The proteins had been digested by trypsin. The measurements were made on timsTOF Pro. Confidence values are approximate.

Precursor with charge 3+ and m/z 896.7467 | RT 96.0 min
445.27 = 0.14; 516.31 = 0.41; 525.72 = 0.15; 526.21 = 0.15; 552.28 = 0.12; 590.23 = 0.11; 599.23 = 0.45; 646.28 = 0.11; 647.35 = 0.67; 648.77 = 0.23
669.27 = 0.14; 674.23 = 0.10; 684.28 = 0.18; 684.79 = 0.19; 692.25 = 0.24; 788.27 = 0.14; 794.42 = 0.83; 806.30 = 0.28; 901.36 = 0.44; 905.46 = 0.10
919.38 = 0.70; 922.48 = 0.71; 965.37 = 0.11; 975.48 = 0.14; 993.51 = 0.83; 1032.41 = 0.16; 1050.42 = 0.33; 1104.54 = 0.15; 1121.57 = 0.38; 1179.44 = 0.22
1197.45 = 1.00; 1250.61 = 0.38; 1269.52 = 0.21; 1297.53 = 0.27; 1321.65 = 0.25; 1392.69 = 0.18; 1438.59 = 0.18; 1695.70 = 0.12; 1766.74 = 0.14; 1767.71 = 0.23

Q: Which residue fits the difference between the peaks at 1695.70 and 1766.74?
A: Observed 71.04, residue mass 71.04, matched to alanine (A).

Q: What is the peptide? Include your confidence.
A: TMEDSQNLMM[+15.9949]VAAEQAQFMANLAK
Confidence in the match: firm
Lower-ranked matches: none close

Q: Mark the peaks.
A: 1197.45 -> b10 | 993.51 -> y9 | 794.42 -> y7 | 922.48 -> y8 | 919.38 -> b8 | 647.35 -> y6 | 516.31 -> y5 | 1250.61 -> y11 | 1121.57 -> y10 | 1050.42 -> b9 | 806.30 -> b7 | 1321.65 -> y12 | 692.25 -> b6 | 1179.44 -> b10-H2O | 1392.69 -> y13 | 1438.59 -> b13 | 1032.41 -> b9-H2O | 1104.54 -> y10-NH3 | 1766.74 -> b16 | 445.27 -> y4 | 1695.70 -> b15 | 905.46 -> y8-NH3

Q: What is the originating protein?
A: Catechol-O-methyltransferase domain containing 1 (A0A8C2H395, Cyprinus carpio), residues 63 to 86 (not unique: other genes encoding it, 4).

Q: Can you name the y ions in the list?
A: y4, y5, y6, y7, y8, y9, y10, y11, y12 and y13.

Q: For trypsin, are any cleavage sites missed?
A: Zero missed sites.

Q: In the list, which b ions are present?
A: b6, b7, b8, b9, b10, b13, b15 and b16.